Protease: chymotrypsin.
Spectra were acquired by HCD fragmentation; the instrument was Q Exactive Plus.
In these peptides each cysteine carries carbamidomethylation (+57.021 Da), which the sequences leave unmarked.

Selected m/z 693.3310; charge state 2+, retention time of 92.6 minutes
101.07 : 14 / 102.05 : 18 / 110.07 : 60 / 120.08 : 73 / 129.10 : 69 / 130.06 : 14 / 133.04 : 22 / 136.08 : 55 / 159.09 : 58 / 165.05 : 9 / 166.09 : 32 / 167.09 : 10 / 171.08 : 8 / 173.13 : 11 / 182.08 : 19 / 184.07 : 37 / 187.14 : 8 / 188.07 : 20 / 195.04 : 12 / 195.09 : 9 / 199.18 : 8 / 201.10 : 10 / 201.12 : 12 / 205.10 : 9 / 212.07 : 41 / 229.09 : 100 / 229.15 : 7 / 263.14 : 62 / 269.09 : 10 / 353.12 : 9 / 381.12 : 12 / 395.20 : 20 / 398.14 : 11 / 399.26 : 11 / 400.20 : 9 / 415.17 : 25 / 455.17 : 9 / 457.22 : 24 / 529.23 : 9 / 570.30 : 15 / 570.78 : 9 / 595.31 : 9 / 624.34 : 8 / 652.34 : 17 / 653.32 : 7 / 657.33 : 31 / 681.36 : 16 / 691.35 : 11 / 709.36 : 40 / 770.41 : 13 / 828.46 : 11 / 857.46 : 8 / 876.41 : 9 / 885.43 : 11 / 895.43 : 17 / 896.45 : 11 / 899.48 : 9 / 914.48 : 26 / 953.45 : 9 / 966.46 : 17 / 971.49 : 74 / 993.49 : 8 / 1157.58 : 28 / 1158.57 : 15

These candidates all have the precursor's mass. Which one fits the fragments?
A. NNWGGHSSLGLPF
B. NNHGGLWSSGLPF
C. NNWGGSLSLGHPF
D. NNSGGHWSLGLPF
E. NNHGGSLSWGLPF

Candidate C, NNWGGSLSLGHPF.

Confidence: confident
Peak assignments: 229.09 (b2); 971.49 (y10); 120.08 (imm. F); 263.14 (y2); 110.07 (imm. H); 159.09 (imm. W); 212.07 (b2-NH3); 166.09 (y1); 657.33 (y6); 1157.58 (y11); 415.17 (b3); 457.22 (y4); 395.20 (int(SLGH)); 570.30 (y5); 770.41 (y7); 201.12 (int(SL)); 173.13 (int(SL-CO)); 398.14 (b3-NH3); 896.45 (y9-H2O); 201.10 (a2); 167.09 (int(GH-CO)); 455.17 (b4-NH3); 195.09 (int(GH)); 400.20 (y3); 857.46 (y8)